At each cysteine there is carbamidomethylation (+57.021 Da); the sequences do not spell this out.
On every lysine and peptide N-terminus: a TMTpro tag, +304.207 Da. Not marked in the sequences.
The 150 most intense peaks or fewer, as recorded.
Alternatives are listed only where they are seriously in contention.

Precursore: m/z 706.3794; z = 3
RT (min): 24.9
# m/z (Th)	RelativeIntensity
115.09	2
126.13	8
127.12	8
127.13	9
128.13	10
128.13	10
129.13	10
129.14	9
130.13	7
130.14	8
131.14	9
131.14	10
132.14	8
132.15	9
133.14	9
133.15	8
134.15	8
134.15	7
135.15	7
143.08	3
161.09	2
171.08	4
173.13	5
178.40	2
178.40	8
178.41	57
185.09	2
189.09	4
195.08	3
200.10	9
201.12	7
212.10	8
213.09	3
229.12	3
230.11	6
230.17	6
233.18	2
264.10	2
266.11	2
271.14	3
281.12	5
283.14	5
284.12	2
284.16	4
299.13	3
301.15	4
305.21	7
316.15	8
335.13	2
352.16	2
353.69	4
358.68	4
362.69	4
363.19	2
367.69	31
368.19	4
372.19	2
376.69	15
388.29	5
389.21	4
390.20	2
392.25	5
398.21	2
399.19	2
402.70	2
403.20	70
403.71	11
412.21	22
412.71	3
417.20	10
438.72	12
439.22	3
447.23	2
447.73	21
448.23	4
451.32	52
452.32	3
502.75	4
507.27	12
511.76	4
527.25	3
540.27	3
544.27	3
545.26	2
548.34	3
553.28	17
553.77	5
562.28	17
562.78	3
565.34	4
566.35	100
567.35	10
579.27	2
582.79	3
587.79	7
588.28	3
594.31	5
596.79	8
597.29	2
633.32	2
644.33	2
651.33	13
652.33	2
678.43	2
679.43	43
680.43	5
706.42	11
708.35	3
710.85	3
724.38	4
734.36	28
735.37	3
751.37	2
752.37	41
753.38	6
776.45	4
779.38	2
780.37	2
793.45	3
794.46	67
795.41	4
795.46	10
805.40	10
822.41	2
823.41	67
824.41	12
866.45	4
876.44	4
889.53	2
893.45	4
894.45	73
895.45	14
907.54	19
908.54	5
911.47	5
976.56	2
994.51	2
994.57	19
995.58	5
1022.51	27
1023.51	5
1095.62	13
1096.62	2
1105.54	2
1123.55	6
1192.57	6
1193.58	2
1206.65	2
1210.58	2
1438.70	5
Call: SDSGTAAQTSLDIDK (confidence 99%)
Chemical formula: C76[13C]14H151N19[15N]4O34
Monoisotopic mass: 2116.1145 Da
Precursor mass error: +0.9 ppm
Bonds covered: 14 of 14
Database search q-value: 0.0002
Measured neutral mass: 2116.116 Da
Explained peaks: 566.35 y2, 894.45 b7, 794.46 y4, 823.41 b6, 451.32 y1, 679.43 y3, 752.37 b5, 734.36 b5-H2O, 1022.51 b8, 994.57 y6, 907.54 y5, 895.45 b7 iso1, 651.33 b4, 1095.62 y7, 507.27 b2, 824.41 b6 iso1, 129.13 reporter, 131.14 reporter, 417.20 internal TSLD, 567.35 y2 iso1, 128.13 reporter, 795.46 y4 iso1, 128.13 reporter, 805.40 b6-H2O, 131.14 reporter, 200.10 internal AQ, 133.14 reporter, 129.14 reporter, 127.13 reporter, 132.15 reporter, 133.15 reporter, 126.13 reporter, 212.10 internal QT-H2O, 134.15 reporter, 127.12 reporter, 316.15 internal SLD, 130.14 reporter, 132.14 reporter, 135.15 reporter, 130.13 reporter, 134.15 reporter, 305.21 tag ion, 201.12 internal SL, 1192.57 b10-H2O, 1123.55 b9, 230.11 internal QT, 753.38 b5 iso1, 173.13 internal SL-CO, 680.43 y3 iso1, 1023.51 b8 iso1, 283.14 internal AQT-H2O, 594.31 b3, 995.58 y6 iso1, 908.54 y5 iso1, 1438.70 b12, 392.25 b1, 795.41 a6, 866.45 a7, 776.45 y4-H2O, 171.08 internal TS-H2O, 301.15 internal AQT, 724.38 a5, 189.09 internal TS, 876.44 b7-H2O, 229.12 internal LD, 271.14 internal AAQ, 735.37 b5-H2O iso1, 452.32 y1 iso1, 548.34 y2-H2O, 143.08 internal AA, 976.56 y6-H2O, 1193.58 b10-H2O iso1, 1210.58 b10, 1096.62 y7 iso1, 994.51 a8, 161.09 internal TS-CO, 652.33 b4 iso1, 1105.54 b9-H2O, 889.53 y5-H2O, 115.09 internal AA-CO, 372.19 internal TAAQ, 633.32 b4-H2O, 1206.65 y8-NH3

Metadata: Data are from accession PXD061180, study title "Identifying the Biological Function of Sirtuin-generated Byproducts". Species: Homo sapiens. Conditions of this sample: strain: HCT116; material: cell lysate; extract: soluble fraction after 48-58 °C heat gradient; multiplexed treatments: water control, O-acetyl-ADP-ribose, ADP-ribose, nicotinamide, NAD, AMP (1 mM each). The protease used was trypsin. Precursors were fragmented using HCD; instrument: Orbitrap Fusion Lumos.